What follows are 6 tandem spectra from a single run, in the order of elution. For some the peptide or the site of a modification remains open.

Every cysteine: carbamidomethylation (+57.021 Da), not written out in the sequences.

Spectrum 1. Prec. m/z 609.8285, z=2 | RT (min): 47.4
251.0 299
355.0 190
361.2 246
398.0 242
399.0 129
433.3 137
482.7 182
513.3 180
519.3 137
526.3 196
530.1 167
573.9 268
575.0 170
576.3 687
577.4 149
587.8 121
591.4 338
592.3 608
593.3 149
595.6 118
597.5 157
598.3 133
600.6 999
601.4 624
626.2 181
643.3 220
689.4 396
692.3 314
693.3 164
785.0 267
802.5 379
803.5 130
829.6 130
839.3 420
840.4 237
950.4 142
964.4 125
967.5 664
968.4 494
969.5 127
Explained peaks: 519.3 y5 | 576.3 y6 | 689.4 y7 | 802.5 y8 | 530.1 b5 | 643.3 b6 | 513.3 b5-NH3 | 626.2 b6-NH3 | 967.5 b10-H2O | 600.6 p-H2O^2+ | 577.4 y6 M+1 | 803.5 y8 M+1 | 968.4 b10-H2O M+1
Possible peptides:
  GNNMLLGSVVSK | 90%

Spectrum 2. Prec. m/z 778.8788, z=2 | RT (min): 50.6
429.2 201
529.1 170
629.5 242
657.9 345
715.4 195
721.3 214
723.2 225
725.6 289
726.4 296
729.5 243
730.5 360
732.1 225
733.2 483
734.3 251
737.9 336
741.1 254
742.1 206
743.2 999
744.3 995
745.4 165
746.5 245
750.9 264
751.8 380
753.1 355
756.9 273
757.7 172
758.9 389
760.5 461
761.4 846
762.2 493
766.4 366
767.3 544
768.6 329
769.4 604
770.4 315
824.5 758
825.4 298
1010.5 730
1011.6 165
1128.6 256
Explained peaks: 429.2 y5 | 824.5 y9 | 1010.5 y10 | 733.2 b6 | 1128.6 b10 | 529.1 b5-H2O | 715.4 b6-H2O | 734.3 b6 M+1 | 825.4 y9 M+1 | 1011.6 y10 M+1
Possible peptides:
  CGETVWPGIQPGAGK | 60%

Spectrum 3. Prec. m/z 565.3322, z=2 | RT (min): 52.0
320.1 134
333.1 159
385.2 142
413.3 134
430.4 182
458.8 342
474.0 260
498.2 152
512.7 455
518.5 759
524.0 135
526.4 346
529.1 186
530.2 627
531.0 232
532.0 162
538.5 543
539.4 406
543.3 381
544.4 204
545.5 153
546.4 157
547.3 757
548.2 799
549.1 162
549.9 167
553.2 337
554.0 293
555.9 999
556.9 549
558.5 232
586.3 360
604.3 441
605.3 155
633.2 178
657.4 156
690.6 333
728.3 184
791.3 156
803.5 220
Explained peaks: 333.1 y3 | 547.3 y5 | 604.3 y6 | 413.3 b4 | 526.4 b5 | 385.2 a4 | 605.3 y6 M+1
Possible peptides:
  GEILIGITASR | 90%

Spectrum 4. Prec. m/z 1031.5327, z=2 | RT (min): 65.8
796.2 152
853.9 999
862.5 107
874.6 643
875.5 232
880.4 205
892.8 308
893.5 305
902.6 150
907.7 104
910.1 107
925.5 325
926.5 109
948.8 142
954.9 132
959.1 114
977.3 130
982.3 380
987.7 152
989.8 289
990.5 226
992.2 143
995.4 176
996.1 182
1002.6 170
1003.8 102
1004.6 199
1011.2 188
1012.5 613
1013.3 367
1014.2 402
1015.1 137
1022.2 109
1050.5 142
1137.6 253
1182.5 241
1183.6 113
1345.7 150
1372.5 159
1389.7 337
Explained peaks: 925.5 y8 | 1012.5 y9 | 1182.5 y11 | 1345.7 y12 | 880.4 b8 | 1050.5 b10 | 1137.6 b11 | 862.5 b8-H2O | 926.5 y8 M+1 | 1013.3 y9 M+1 | 1183.6 y11 M+1
Possible peptides:
  TQVAGFLYGLSPQDNPQVK | 60%

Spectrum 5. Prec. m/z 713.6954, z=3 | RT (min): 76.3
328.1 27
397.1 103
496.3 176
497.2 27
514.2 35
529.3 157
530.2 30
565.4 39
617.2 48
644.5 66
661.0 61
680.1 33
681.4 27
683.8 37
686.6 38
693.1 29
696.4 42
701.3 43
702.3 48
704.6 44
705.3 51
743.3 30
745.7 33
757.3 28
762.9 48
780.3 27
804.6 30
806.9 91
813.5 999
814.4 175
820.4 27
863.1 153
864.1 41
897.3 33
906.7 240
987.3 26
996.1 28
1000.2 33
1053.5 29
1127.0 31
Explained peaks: 705.3 y5 | 820.4 y6 | 644.5 y11^2+ | 813.5 y15^2+ | 863.1 y16^2+ | 906.7 y17^2+ | 328.1 b3 | 514.2 b5 | 397.1 b4-H2O | 496.3 b5-H2O | 497.2 b5-H2O M+1
Possible peptides:
  [Acetyl]-ATLSVPAAVPAVAEDCEQLR | 90%

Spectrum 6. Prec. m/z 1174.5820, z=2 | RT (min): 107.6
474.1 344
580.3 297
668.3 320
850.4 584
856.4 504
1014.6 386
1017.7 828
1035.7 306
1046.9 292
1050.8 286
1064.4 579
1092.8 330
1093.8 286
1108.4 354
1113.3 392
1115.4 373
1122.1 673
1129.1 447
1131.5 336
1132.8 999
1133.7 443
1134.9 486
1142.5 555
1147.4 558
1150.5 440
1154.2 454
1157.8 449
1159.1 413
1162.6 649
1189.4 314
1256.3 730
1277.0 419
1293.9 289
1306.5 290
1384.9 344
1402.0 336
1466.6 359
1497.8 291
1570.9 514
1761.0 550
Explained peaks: 474.1 y4 | 850.4 y8 | 1064.4 y10 | 580.3 y11-H2O^2+
Possible peptides:
  DSQILDSLEAVLDVGGVYDPSR | 60%

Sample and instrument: The protein sample was treated with trypsin for digestion. Ions fragmented via CID. Expect fragment mass errors of up to 0.5 m/z.